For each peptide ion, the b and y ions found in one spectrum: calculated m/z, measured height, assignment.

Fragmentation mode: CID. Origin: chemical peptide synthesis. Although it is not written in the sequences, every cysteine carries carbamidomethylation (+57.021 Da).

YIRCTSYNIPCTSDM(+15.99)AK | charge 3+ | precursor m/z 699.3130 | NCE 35
[217.132, 1] [b3++]  [218.150, 1] [y2]  [240.610, 1] [y4++]  [277.155, 1] [b2]  [284.126, 1] [y5++]  [297.147, 1] [b4++]
[365.185, 1] [y3]  [391.187, 1] [b6++]  [414.665, 1] [y7++]  [433.256, 2] [b3]  [472.718, 1] [b7++]  [480.212, 1] [y4]
[519.733, 6] [y9++]  [529.740, 14] [b8++]  [567.244, 2] [y5]  [586.282, 51] [b9++]  [593.286, 1] [b4]  [634.808, 4] [b10++]
[658.286, 2] [y11++]  [668.292, 9] [y6]  [694.334, 1] [b5]  [714.824, 1] [b11++]  [752.326, 1] [y13++]  [765.347, 2] [b12++]
[781.366, 1] [b6]  [808.863, 2] [b13++]  [828.323, 4] [y7]  [832.342, 1] [y14++]  [866.377, 1] [b14++]  [910.392, 3] [y15++]
[925.375, 100] [y8]  [939.895, 1] [b15++]  [944.429, 2] [b7]  [966.934, 1] [y16++]  [975.413, 2] [b16++]  [1038.459, 2] [y9]
[1058.472, 9] [b8]  [1152.502, 1] [y10]  [1171.556, 24] [b9]  [1268.609, 1] [b10]  [1315.566, 1] [y11]

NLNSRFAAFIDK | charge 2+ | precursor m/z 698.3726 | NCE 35
[228.134, 3] [b2]  [262.140, 36] [y2]  [342.177, 2] [b3]  [366.693, 1] [b6++]  [375.224, 22] [y3]  [402.212, 1] [b7++]
[429.209, 5] [b4]  [437.730, 5] [b8++]  [484.272, 1] [y8++]  [511.264, 6] [b9++]  [522.292, 27] [y4]  [527.788, 2] [y9++]
[567.806, 3] [b10++]  [584.809, 14] [y10++]  [585.310, 18] [b5]  [593.329, 20] [y5]  [625.320, 3] [b11++]  [641.351, 15] [y11++]
[664.366, 10] [y6]  [732.379, 6] [b6]  [803.416, 29] [b7]  [811.435, 13] [y7]  [874.453, 70] [b8]  [967.536, 3] [y8]
[1021.521, 90] [b9]  [1054.568, 8] [y9]  [1134.605, 100] [b10]  [1168.611, 16] [y10]  [1249.632, 85] [b11]  [1281.695, 1] [y11]

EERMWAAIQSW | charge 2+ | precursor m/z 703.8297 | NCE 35
[205.097, 7] [y1]  [259.092, 1] [b2]  [292.129, 38] [y2]  [402.179, 33] [b6++]  [415.194, 3] [b3]  [420.188, 44] [y3]
[437.697, 1] [b7++]  [494.239, 2] [b8++]  [533.272, 27] [y4]  [546.234, 11] [b4]  [558.269, 7] [b9++]  [574.787, 2] [y9++]
[601.785, 41] [b10++]  [604.309, 16] [y5]  [639.308, 3] [y10++]  [675.346, 25] [y6]  [732.313, 21] [b5]  [803.350, 26] [b6]
[861.425, 5] [y7]  [874.388, 37] [b7]  [987.472, 100] [b8]  [992.466, 2] [y8]  [1115.530, 52] [b9]  [1148.567, 1] [y9]
[1202.562, 14] [b10]  [1277.609, 1] [y10]

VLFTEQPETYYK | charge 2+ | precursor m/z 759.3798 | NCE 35
[213.160, 1] [b2]  [310.176, 6] [y2]  [360.228, 7] [b3]  [400.695, 1] [y6++]  [461.276, 6] [b4]  [464.724, 1] [y7++]
[473.239, 12] [y3]  [529.245, 1] [y8++]  [574.287, 7] [y4]  [579.769, 1] [y9++]  [590.318, 17] [b5]  [653.304, 93] [y10++]
[703.330, 2] [y5]  [709.846, 5] [y11++]  [718.377, 38] [b6]  [800.383, 100] [y6]  [815.430, 1] [b7]  [928.441, 46] [y7]
[944.472, 4] [b8]  [1045.520, 6] [b9]  [1057.484, 26] [y8]  [1158.531, 36] [y9]  [1208.583, 6] [b10]  [1305.600, 30] [y10]
[1371.647, 7] [b11]  [1418.684, 1] [y11]

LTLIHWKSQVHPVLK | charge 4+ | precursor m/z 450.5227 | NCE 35
[147.113, 5] [y1]  [180.136, 2] [y3++]  [198.464, 1] [y5+++]  [215.139, 51] [b2]  [228.663, 12] [y4++]  [260.197, 4] [y2]
[274.173, 1] [y7+++]  [289.687, 1] [b5++]  [297.192, 5] [y5++]  [298.185, 1] [b7+++]  [303.184, 3] [y8+++]  [327.196, 1] [b8+++]
[328.223, 2] [b3]  [359.265, 4] [y3]  [382.726, 3] [b6++]  [402.905, 2] [b10+++]  [407.908, 36] [y10+++]  [441.307, 43] [b4]
[446.774, 1] [b7++]  [454.272, 29] [y8++]  [456.318, 14] [y4]  [490.290, 3] [b8++]  [491.289, 100] [y12+++]  [518.319, 9] [y9++]
[551.659, 17] [b14+++]  [554.319, 2] [b9++]  [578.366, 5] [b5]  [593.377, 4] [y5]  [611.359, 25] [y10++]  [672.383, 18] [b11++]
[679.888, 41] [y11++]  [692.445, 2] [y6]  [720.909, 9] [b12++]  [736.430, 8] [y12++]  [764.445, 1] [b6]  [770.443, 7] [b13++]
[792.972, 1] [y13++]  [820.504, 1] [y7]  [892.540, 1] [b7]  [907.536, 1] [y8]  [979.572, 1] [b8]  [1035.631, 1] [y9]

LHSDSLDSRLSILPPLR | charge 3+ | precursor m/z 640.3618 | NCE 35
[193.132, 1] [y3++]  [227.108, 1] [b4++]  [251.150, 11] [b2]  [288.203, 1] [y2]  [298.200, 1] [y5++]  [327.166, 1] [b6++]
[338.182, 2] [b3]  [384.680, 1] [b7++]  [385.256, 1] [y3]  [398.258, 1] [y7++]  [428.196, 1] [b8++]  [453.209, 1] [b4]
[482.309, 8] [y4]  [506.246, 1] [b9++]  [532.851, 1] [y9++]  [540.241, 1] [b5]  [562.788, 1] [b10++]  [576.367, 78] [y10++]
[595.393, 4] [y5]  [606.304, 5] [b11++]  [633.880, 3] [y11++]  [653.325, 2] [b6]  [662.846, 4] [b12++]  [690.422, 2] [y12++]
[708.477, 2] [y6]  [719.388, 11] [b13++]  [733.938, 14] [y13++]  [767.915, 1] [b14++]  [768.352, 15] [b7]  [791.452, 17] [y14++]
[795.509, 2] [y7]  [816.441, 2] [b15++]  [834.968, 100] [y15++]  [855.384, 1] [b8]  [872.983, 2] [b16++]  [903.497, 2] [y16++]
[908.593, 1] [y8]  [1011.485, 1] [b9]  [1124.569, 1] [b10]  [1151.726, 1] [y10]  [1266.753, 1] [y11]  [1324.686, 1] [b12]
[1437.770, 1] [b13]

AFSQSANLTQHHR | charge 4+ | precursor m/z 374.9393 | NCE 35
[175.119, 1] [y1]  [193.103, 1] [y4+++]  [219.113, 7] [b2]  [225.122, 1] [y3++]  [264.481, 2] [y6+++]  [289.151, 1] [y4++]
[302.495, 9] [y7+++]  [306.145, 1] [b3]  [312.178, 1] [y2]  [326.174, 3] [y8+++]  [339.675, 11] [y5++]  [355.185, 5] [y9+++]
[396.217, 20] [y6++]  [397.871, 1] [y10+++]  [426.881, 32] [y11+++]  [434.203, 1] [b4]  [449.237, 1] [y3]  [453.239, 100] [y7++]
[475.904, 3] [y12+++]  [488.757, 11] [y8++]  [521.235, 7] [b5]  [532.273, 7] [y9++]  [577.295, 1] [y4]  [592.273, 1] [b6]
[593.286, 1] [b11++]  [596.302, 1] [y10++]  [639.819, 1] [y11++]  [661.815, 1] [b12++]  [678.343, 1] [y5]  [706.315, 1] [b7]
[791.427, 1] [y6]  [819.400, 1] [b8]

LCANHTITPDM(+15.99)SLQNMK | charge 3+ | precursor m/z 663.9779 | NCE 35
[274.122, 3] [b2]  [278.153, 1] [y2]  [298.634, 1] [b5++]  [317.173, 2] [y5++]  [345.159, 1] [b3]  [349.158, 1] [b6++]
[392.196, 3] [y3]  [405.700, 2] [b7++]  [434.207, 2] [y7++]  [456.224, 6] [b8++]  [459.202, 1] [b4]  [491.720, 1] [y8++]
[504.750, 1] [b9++]  [520.255, 5] [y4]  [540.247, 100] [y9++]  [562.264, 4] [b10++]  [590.770, 24] [y10++]  [596.261, 2] [b5]
[633.339, 4] [y5]  [635.781, 5] [b11++]  [647.312, 2] [y11++]  [679.297, 2] [b12++]  [697.309, 3] [b6]  [697.836, 3] [y12++]
[720.371, 8] [y6]  [766.366, 2] [y13++]  [799.869, 3] [b14++]  [810.393, 12] [b7]  [823.387, 2] [y14++]  [856.890, 1] [b15++]
[858.906, 18] [y15++]  [867.406, 7] [y7]  [911.440, 39] [b8]  [922.410, 4] [b16++]  [938.921, 1] [y16++]  [982.433, 3] [y8]
[1008.493, 1] [b9]  [1079.486, 15] [y9]  [1123.520, 1] [b10]  [1180.534, 4] [y10]  [1270.555, 1] [b11]  [1293.618, 1] [y11]
[1394.665, 1] [y12]  [1470.672, 1] [b13]

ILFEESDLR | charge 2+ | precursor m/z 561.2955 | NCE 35
[175.119, 1] [y1]  [227.175, 20] [b2]  [288.203, 14] [y2]  [310.156, 1] [y5++]  [374.244, 5] [b3]  [403.230, 3] [y3]
[448.211, 19] [y7++]  [490.262, 10] [y4]  [503.286, 6] [b4]  [504.753, 4] [y8++]  [619.305, 19] [y5]  [632.329, 4] [b5]
[719.361, 2] [b6]  [748.347, 23] [y6]  [834.388, 13] [b7]  [895.416, 100] [y7]  [947.472, 1] [b8]  [1008.500, 4] [y8]

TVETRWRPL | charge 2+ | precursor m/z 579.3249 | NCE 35
[201.123, 4] [b2]  [229.155, 10] [y2]  [286.171, 1] [y4++]  [294.161, 1] [b5++]  [330.166, 1] [b3]  [364.222, 3] [y5++]
[385.256, 5] [y3]  [387.201, 2] [b6++]  [414.746, 100] [y6++]  [431.214, 5] [b4]  [465.251, 54] [b7++]  [479.267, 6] [y7++]
[513.778, 15] [b8++]  [528.801, 5] [y8++]  [587.315, 5] [b5]  [727.436, 4] [y5]  [773.394, 2] [b6]  [828.484, 1] [y6]
[929.495, 3] [b7]  [957.526, 1] [y7]  [1026.548, 1] [b8]